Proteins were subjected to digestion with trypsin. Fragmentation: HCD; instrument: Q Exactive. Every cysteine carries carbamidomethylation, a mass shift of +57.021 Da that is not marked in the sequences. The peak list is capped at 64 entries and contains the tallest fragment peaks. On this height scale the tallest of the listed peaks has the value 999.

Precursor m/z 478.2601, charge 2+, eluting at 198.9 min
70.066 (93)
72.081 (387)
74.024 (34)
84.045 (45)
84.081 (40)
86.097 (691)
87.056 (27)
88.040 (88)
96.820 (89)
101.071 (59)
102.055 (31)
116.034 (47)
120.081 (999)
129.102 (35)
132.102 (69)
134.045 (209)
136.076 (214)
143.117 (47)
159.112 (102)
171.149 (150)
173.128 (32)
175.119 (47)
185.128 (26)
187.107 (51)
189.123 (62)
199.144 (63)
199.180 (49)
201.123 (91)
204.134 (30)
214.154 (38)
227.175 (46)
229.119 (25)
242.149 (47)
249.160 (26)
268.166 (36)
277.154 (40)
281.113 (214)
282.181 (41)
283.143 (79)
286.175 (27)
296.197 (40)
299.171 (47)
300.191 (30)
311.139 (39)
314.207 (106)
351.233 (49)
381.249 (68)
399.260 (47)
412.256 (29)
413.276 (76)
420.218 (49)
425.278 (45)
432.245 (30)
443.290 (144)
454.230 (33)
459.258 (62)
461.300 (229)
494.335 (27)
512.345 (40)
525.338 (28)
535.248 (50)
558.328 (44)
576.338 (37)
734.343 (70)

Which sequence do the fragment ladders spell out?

Precursor neutral mass is 954.506 Da (m/z 478.2601, charge state 2+).

b series read N-terminus first; origin at a proton (1.007):
b2 199.144: +198.137 = a mass that would fit V + V
b3 286.175: +87.031 = S
b4 399.260: +113.085 = L/I
b5 512.345: +113.085 = L/I
From the end of the b ladder to the whole peptide (MH+, less water): 425.16 = a gap, not read here

From these steps alone: [gap 198.137]SLL[gap 425.16]. Read L as L or I.

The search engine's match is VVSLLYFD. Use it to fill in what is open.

The gap of 198.137 is VV, calculated 198.137.
The gap of 425.16 is YFD, calculated 425.159.
Peptide mass: 954.506 Da (calculated).

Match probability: 99%
What each peak is:
imm V	72.081
imm L/I	86.097
imm D	88.040
y1-H2O	116.034
imm F	120.081
y1	134.045
imm Y	136.076
int VS-CO	159.112
a2	171.149
int SL-CO	173.128
int VS	187.107
b2	199.144
int LL-CO	199.180
int SL	201.123
int LL	227.175
int LY-CO	249.160
b3-H2O	268.166
int LY	277.154
y2	281.113
int VSL-H2O	282.181
int YF-CO	283.143
b3	286.175
int SLL-H2O	296.197
int VSL	300.191
int YF	311.139
int SLL	314.207
b4-H2O	381.249
b4	399.260
int VSLL	413.276
b5-H2O	494.335
b5	512.345